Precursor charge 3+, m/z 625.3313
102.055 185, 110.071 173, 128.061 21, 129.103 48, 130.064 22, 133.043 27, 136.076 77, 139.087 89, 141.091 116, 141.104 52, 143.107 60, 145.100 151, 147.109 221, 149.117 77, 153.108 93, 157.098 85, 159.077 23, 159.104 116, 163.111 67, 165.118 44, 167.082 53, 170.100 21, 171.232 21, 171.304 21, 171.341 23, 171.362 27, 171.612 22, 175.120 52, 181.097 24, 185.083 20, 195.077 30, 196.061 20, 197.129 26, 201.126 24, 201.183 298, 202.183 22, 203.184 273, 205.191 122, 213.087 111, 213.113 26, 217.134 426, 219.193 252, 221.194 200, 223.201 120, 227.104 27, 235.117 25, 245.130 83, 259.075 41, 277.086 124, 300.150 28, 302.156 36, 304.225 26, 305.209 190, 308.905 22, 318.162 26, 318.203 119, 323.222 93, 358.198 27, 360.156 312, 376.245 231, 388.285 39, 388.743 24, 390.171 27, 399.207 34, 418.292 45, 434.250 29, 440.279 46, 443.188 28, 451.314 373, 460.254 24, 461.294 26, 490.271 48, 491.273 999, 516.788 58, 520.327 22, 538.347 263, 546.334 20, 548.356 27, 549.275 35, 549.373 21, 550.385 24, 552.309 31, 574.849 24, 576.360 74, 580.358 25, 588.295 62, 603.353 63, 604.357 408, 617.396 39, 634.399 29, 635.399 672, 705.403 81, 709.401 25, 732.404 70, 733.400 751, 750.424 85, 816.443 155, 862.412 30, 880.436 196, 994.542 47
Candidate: [iTRAQ8plex]-ADIEM[Oxidation]PFDPSK[iTRAQ8plex] [secure]
Modifications: an iTRAQ 8-plex tag on the N-terminus, oxidation on M5 and an iTRAQ 8-plex tag on K11
Molecular formula: C69[13C]14H132N18[15N]2O26S
Calculated mass: 1872.9753 Da
Explained intensity: 49%
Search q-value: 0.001
Interpreted peaks:
451.314 y1
538.347 y2
635.399 y3
318.203 y3^2+
750.424 y4
994.542 y6
376.245 b1
491.273 b2
604.357 b3
733.400 b4
880.436 b5
576.360 a3
705.403 a4
213.087 internal DP
360.156 internal PFD
102.055 immonium E
305.209 tag ion

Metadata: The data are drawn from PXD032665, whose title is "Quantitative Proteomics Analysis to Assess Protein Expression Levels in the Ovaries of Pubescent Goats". Biological source: Capra hircus. Enzyme used for proteolysis: trypsin. The experiment used Q Exactive HF as its mass spectrometer.